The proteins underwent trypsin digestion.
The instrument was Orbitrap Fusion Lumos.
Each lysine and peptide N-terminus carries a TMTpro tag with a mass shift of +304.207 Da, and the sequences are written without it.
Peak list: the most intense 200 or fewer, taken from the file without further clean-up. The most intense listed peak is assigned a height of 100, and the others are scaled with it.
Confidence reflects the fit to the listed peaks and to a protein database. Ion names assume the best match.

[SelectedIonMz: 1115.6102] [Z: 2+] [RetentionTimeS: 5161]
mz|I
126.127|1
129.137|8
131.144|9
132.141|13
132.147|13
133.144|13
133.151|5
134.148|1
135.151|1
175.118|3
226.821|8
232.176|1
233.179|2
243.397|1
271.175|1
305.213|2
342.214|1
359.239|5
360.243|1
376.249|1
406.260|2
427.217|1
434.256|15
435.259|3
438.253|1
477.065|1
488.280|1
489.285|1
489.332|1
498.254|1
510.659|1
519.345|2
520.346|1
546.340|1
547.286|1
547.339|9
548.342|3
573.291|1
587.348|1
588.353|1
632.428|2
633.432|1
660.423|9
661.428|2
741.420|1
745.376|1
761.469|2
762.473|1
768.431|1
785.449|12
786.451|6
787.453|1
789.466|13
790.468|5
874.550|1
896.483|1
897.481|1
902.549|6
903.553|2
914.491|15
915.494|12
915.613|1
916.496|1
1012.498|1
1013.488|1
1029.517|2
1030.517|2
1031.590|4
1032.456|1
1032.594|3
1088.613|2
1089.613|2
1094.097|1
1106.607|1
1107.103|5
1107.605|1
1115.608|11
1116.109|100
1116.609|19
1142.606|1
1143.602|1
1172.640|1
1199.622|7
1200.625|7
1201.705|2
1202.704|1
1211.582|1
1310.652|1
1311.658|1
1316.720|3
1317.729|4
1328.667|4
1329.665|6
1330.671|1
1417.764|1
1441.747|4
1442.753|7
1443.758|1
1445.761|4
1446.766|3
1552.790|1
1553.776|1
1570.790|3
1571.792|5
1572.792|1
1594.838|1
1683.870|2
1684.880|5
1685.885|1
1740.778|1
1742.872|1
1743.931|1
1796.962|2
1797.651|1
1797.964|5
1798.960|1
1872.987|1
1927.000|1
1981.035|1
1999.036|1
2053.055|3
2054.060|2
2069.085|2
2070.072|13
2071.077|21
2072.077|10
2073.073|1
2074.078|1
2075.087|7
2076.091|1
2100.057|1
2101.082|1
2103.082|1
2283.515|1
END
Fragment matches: tag reporter 126.13; tag reporter 129.14; tag reporter 131.14; tag reporter 132.14; tag reporter 132.15; tag reporter 133.14; tag reporter 133.15; tag reporter 134.15; tag reporter 135.15; y1 175.12; y2-NH3 271.18; whole tag 305.21; y3-NH3 342.21; y3 359.24; y3 iso1 360.24; a1 406.26; internal-EPTV 427.22; b1 434.26; b1 iso1 435.26; y4 488.28; y4 iso1 489.29; internal-PTVEA 498.25; a2 519.35; a2 iso1 520.35; b2 547.34; b2 iso1 548.34; y5 587.35; y5 iso1 588.35; a3 632.43; a3 iso1 633.43; b3 660.42; b3 iso1 661.43; a4 761.47; a4 iso1 762.47; y7 785.45; y7 iso1 786.45; y7 iso2 787.45; b4 789.47; b4 iso1 790.47; a5 874.55; y8-H2O 896.48; y8-H2O iso1 897.48; b5 902.55; b5 iso1 903.55; y8 914.49; y8 iso1 915.49; y8 iso2 916.50; y9-NH3 1012.50; y9 1029.52; y9 iso1 1030.52; b6 1031.59; b6 iso1 1032.59; b7 1088.61; b7 iso1 1089.61; parent-H2O++ 1106.61; parent-NH3++ 1107.10; parent-NH3++ iso1 1107.61; parent++ 1115.61; y10 1142.61; y10 iso1 1143.60; y11 1199.62; y11 iso1 1200.63; b8 1201.71; b8 iso1 1202.70; y12-H2O 1310.65; y12-H2O iso1 1311.66; b9 1316.72; b9 iso1 1317.73; y12 1328.67; y12 iso1 1329.67; y12 iso2 1330.67; a10 1417.76; y13 1441.75; y13 iso1 1442.75; y13 iso2 1443.76; b10 1445.76; b10 iso1 1446.77; y14-H2O 1552.79; y14-NH3 1553.78; y14 1570.79; y14 iso1 1571.79; y14 iso2 1572.79; y15 1683.87; y16 1796.96
Proposed sequence: ELLEIEGLDEPTVEALR
Reliability: very strong, 99%
Mods: only the fixed ones
Elemental formula: C92[13C]7H165N21[15N]2O34
Calculated mass: 2229.2065 Da
Error: -0.3 ppm
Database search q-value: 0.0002
Precursor neutral mass: 2229.206 Da